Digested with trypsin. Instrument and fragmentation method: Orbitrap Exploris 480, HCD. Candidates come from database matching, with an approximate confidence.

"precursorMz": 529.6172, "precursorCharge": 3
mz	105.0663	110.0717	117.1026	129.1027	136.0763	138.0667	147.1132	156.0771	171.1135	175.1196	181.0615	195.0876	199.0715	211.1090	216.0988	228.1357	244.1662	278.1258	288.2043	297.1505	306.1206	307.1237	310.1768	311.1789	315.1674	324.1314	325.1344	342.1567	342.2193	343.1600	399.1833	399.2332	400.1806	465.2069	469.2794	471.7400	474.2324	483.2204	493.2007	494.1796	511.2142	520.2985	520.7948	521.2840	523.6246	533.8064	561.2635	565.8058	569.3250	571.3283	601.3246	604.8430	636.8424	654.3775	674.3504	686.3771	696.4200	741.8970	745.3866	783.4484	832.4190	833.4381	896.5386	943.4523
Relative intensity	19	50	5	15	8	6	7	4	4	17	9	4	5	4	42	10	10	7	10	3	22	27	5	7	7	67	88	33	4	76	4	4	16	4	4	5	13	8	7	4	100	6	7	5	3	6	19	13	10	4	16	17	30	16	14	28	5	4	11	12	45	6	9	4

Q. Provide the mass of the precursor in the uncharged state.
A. Neutral mass: 1585.830 Da; formula: (m/z − 1.00728) × 3.

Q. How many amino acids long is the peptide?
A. Its length is 15 residues.

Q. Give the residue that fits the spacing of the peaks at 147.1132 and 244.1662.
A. Here the gap is 97.0530, a match for proline (P) with its residue mass of 97.0528.

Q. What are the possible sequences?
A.
- SQVAASM[Oxidation]LSARPQPK (confidence 99%)

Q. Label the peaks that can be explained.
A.
  147.1132 y1
  244.1662 y2
  469.2794 y4
  696.4200 y6
  783.4484 y7
  896.5386 y8
  565.8058 y10²⁺
  601.3246 y11²⁺
  636.8424 y12²⁺
  686.3771 y13²⁺
  216.0988 b2
  315.1674 b3
  129.1027 y1-H2O
  533.8064 y10-CH4SO²⁺
  569.3250 y11-CH4SO²⁺
  604.8430 y12-CH4SO²⁺
  654.3775 y13-CH4SO²⁺
  741.8970 y14-NH3²⁺
  199.0715 b2-NH3
Probably co-isolated: VQSALSPSDR [z=2] - y1 175.1196, b2 228.1357, y4 474.2324, y5 561.2635, y6 674.3504, y7 745.3866, y8 832.4190